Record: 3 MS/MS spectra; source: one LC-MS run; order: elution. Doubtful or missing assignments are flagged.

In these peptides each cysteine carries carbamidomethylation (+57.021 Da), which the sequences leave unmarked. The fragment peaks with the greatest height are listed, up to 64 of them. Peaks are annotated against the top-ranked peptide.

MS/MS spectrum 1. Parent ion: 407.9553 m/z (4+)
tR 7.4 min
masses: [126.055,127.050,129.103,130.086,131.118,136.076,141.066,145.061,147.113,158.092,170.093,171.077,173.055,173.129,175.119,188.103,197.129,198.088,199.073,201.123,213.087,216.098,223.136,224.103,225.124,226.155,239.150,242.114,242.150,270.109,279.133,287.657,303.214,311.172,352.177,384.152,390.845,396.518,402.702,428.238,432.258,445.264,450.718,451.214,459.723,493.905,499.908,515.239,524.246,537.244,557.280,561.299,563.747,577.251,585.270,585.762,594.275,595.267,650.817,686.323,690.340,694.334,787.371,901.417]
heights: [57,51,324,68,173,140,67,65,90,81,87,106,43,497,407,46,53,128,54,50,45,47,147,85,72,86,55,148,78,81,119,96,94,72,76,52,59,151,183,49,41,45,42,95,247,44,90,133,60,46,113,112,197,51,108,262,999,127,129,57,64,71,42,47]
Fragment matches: nothing assigned
Sequence: no confident match

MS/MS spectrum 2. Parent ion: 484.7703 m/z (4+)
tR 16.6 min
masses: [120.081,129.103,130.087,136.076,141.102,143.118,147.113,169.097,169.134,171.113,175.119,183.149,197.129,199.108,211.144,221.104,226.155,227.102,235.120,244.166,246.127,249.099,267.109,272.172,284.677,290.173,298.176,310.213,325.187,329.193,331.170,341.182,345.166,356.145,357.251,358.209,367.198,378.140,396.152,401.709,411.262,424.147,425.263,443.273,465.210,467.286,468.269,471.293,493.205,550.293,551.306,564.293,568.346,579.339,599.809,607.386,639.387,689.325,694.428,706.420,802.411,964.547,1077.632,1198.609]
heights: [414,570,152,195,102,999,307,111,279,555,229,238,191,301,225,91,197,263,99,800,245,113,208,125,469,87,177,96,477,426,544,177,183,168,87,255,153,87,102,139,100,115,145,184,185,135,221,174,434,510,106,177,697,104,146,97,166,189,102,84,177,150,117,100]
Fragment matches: 147.113 is y(1), 244.166 is y(2), 358.209 is y(3), 471.293 is y(4), 568.346 is y(5), 284.677 is y(5)(2+), 639.387 is y(6), 964.547 is y(9), 1077.632 is y(10), 171.113 is b(2), 129.103 is y(1)-H2O, 130.087 is y(1)-NH3, 226.155 is y(2)-H2O, 341.182 is y(3)-NH3, 143.118 is a(2), 310.213 is internal-PVL, 325.187 is internal-PLN, 356.145 is internal-PEE, 378.140 is internal-EEH-H2O, 396.152 is internal-EEH, 493.205 is internal-PEEH, 689.325 is internal-PEEHPV
Sequence: VAPEEHPVLLT[Dehydrated]EAPLNPK - tentative, 50%; else VAPEEHPVLLTE[Dehydrated]APLNPK - speculative, 30%; else none of these - speculative, 20%
The peaks do not settle the modification site.

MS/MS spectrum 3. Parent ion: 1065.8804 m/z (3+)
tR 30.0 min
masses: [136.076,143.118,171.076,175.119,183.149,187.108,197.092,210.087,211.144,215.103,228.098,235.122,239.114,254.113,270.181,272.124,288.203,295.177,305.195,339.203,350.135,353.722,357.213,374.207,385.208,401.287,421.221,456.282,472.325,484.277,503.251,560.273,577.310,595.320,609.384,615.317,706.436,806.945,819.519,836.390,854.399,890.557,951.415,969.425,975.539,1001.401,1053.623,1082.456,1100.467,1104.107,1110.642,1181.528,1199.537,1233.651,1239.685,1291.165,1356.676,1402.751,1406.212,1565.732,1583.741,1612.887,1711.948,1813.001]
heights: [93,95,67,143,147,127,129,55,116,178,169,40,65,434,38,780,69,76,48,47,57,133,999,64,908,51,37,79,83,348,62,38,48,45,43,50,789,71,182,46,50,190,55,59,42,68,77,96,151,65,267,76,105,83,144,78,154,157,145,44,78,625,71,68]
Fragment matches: 175.119 is y(1), 288.203 is y(2), 401.287 is y(3), 472.325 is y(4), 609.384 is y(5), 305.195 is y(5)(2+), 706.436 is y(6), 353.722 is y(6)(2+), 819.519 is y(7), 890.557 is y(8), 1053.623 is y(9), 1110.642 is y(10), 1239.685 is y(11), 1402.751 is y(12), 1612.887 is y(14), 806.945 is y(14)(2+), 1711.948 is y(15), 270.181 is internal-GIV, 272.124 is internal-DGV, 350.135 is internal-YEG, 374.207 is internal-PIY, 503.251 is internal-PIYE, 560.273 is internal-PIYEG, 136.076 is imm Y
Sequence: TTGIVMDSGDGVTHIVPIYEGYALPHAILR - good, 90%
Modified residues: none; Calculated mass: 3194.6434 Da; Explained intensity: 43%; Bonds covered: 14 of 29; From protein: Beta-actin-like protein 2 (ACTBL2, Q562R1); Location: 149-178

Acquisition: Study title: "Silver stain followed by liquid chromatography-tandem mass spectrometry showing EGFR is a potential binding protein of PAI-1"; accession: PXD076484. In terms of species, the sample is from Homo sapiens. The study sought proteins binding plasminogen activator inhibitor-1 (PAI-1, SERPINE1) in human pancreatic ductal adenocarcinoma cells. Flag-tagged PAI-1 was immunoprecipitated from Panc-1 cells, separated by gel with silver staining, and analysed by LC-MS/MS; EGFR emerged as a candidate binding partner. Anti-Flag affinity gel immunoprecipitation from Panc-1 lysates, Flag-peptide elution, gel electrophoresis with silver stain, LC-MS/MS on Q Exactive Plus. The sample: strain: Panc-1; material: pancreatic ductal adenocarcinoma cells; treatment: pull-down with bait Flag-PAI-1; extract: anti-Flag immunoprecipitate. Digestion of the proteins employed trypsin. The fragmentation method was HCD, and the measurements were made on Q Exactive Plus.